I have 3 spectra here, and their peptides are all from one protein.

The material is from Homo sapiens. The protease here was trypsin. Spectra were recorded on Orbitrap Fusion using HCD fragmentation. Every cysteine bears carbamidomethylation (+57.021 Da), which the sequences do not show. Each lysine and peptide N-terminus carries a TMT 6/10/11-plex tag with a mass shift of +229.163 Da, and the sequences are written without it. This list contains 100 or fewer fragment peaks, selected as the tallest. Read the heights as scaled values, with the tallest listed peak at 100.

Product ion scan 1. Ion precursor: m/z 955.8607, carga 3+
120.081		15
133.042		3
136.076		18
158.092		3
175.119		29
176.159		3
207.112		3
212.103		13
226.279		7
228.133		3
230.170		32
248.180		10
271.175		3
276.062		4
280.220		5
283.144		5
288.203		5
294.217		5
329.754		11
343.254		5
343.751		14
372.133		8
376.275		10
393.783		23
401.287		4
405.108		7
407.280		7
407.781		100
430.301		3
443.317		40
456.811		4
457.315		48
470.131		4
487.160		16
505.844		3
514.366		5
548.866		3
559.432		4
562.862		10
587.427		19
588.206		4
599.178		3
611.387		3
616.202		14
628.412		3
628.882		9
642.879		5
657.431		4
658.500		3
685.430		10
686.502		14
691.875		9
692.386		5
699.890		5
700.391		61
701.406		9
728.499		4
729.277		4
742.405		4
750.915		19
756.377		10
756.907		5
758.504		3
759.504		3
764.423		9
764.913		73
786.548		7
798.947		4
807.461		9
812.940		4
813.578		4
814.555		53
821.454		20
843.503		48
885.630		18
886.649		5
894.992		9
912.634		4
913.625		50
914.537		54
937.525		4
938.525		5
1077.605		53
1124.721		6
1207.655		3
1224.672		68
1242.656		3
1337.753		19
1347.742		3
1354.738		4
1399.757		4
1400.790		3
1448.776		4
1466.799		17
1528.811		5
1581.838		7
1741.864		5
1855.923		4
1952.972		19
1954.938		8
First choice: KVQVPNCDEIFYAGTGNLLLR
Certainty: 0.99
Annotation:
y1	175.119
y2	288.203
y3	401.287
y4	514.366
y5	628.412
y6	685.430
y8	843.503
y9	914.537
y10	1077.605
y11	1224.672
y12	1337.753
y13	1466.799
y14	1581.838
y15	1741.864
y16	1855.923
y17	1952.972
b1	587.427
b1++	294.217
b2	686.502
b2++	343.751
b3	814.555
b3++	407.781
b4	913.625
b4++	457.315
b5++	505.844
b6	1124.721
b6++	562.862
b7++	642.879
b8++	700.391
b9	1528.811
b9++	764.913
b10++	821.454
b11++	894.992
y1-NH3	158.092
y2-NH3	271.175
y5-NH3	611.387
y11-NH3	1207.655
y13-H2O	1448.776
b8-NH3++	691.875
b10-NH3++	812.940
a1	559.432
a2	658.500
a4	885.630
PN internal	212.103
VQ internal	228.133
PNC internal	372.133
CDE internal	405.108
PNCD internal	487.160
PNCDE internal	616.202
Imm-F	120.081
Imm-C(cam)	133.042
Imm-Y	136.076
intact tag	230.170

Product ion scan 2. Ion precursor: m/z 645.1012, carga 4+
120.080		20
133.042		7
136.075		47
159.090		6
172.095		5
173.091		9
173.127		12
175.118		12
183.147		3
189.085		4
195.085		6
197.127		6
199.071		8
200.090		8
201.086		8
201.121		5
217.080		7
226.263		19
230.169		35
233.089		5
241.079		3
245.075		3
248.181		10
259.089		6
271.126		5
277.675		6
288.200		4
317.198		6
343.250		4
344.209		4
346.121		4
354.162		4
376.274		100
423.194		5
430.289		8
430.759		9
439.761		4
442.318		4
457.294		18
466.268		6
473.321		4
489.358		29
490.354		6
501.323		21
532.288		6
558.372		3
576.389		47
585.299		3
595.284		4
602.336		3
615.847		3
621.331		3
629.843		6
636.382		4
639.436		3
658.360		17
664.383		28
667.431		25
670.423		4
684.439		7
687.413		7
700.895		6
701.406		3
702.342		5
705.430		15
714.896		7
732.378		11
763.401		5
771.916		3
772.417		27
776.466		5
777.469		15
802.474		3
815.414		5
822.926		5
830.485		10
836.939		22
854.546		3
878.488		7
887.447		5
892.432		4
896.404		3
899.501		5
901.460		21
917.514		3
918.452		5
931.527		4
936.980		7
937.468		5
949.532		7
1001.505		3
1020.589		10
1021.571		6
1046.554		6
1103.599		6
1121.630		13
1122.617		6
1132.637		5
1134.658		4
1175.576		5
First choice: SLAYLTAATHGLDEEAESLK
Certainty: 0.99
Annotation:
y1	376.274
y2	489.358
y3	576.389
y4	705.430
y5	776.466
b1	317.198
b2	430.289
b3	501.323
b4	664.383
b5	777.469
b8	1020.589
b9	1121.630
b10++	629.843
b11++	658.360
b12++	714.896
b13++	772.417
b14++	836.939
b15++	901.460
b16++	936.980
b17++	1001.505
y3-H2O	558.372
y4-H2O	687.413
y15-NH3++	892.432
b7-H2O	931.527
b13-H2O++	763.401
a3	473.321
TA internal	173.091
SL-CO internal	173.127
ES-CO internal	189.085
HG internal	195.085
ES-H2O internal	199.071
EA internal	201.086
SL internal	201.121
ES internal	217.080
EE-H2O internal	241.079
DE internal	245.075
EE internal	259.089
HGLD internal	423.194
Imm-Y	136.075
intact tag	230.169

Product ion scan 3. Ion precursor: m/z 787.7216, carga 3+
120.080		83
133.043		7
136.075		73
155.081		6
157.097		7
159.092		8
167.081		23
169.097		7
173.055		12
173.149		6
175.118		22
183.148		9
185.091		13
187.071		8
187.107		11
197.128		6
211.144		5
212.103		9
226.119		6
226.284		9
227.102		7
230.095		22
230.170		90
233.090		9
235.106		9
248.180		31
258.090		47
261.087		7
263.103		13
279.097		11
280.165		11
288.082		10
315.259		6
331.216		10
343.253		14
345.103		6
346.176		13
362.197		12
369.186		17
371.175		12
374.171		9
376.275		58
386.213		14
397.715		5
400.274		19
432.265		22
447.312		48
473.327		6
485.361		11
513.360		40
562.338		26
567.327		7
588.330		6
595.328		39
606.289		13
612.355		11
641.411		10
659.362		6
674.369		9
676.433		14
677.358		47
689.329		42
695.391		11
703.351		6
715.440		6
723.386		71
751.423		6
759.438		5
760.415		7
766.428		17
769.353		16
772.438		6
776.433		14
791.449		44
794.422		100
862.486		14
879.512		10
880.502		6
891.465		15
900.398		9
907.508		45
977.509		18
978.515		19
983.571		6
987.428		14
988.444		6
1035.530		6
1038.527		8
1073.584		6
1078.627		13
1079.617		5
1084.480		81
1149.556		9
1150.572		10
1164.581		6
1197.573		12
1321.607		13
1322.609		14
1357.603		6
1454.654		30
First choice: TTYQALPCLPSMYGYPNR
Certainty: 0.99
Annotation:
y1	175.118
y3	386.213
y5	606.289
y6	769.353
y7	900.398
y8	987.428
y9	1084.480
y10	1197.573
y11	1357.603
y12	1454.654
b1	331.216
b2	432.265
b3	595.328
b4	723.386
b5	794.422
b6	907.508
b8	1164.581
y3-NH3	369.186
a3	567.327
a4	695.391
a5	766.428
a6	879.512
LPC internal	371.175
Imm-C(cam)	133.043
Imm-Y	136.075
intact tag	230.170

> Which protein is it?
Coatomer subunit alpha (COPA, P53621).

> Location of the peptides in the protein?
KVQVPNCDEIFYAGTGNLLLR (447-467), SLAYLTAATHGLDEEAESLK (756-775), TTYQALPCLPSMYGYPNR (968-985).

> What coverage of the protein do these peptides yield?
The covered part amounts to 59 of 1224 residues (5%).